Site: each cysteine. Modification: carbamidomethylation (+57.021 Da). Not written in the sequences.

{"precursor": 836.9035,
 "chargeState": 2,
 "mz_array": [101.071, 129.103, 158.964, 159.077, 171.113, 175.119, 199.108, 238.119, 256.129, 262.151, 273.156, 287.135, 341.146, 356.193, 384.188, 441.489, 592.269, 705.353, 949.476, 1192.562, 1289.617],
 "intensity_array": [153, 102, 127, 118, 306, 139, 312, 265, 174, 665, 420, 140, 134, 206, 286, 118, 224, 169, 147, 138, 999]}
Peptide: PTGQPGGELMLGGTDSR, very strong
PTMs: none
Molecular formula: C68H113N21O26S
Theoretical neutral mass: 1671.7886 Da
Mass error: +2.3 ppm
Intensity explained: 86%
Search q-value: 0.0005
Protein match: Cathepsin D (Ctsd, P24268)
Position in protein: 232-248
Taxon: Rattus norvegicus
Neutral mass: 1671.792 Da
Specificity: one end was not made by the enzyme
Stretches of unproven order: P1-T2, G6-E8, L9-M10, G12-D15
Assignments: 1289.617 y13, 262.151 y2, 199.108 b2, 171.113 a2, 384.188 b4, 238.119 b3-H2O, 592.269 y6, 356.193 a4, 256.129 b3, 705.353 y7, 101.071 Imm-Q, 949.476 y9, 287.135 internal TGQ, 175.119 y1, 1192.562 y12, 341.146 internal PGGE, 159.077 internal TG

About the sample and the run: This one is from Rattus norvegicus. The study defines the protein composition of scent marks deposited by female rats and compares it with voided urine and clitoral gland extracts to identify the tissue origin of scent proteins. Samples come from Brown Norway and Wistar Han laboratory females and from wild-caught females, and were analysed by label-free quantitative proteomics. The sample: method: nanoLC-MS/MS, data-dependent acquisition, label-free. Digestion: trypsin.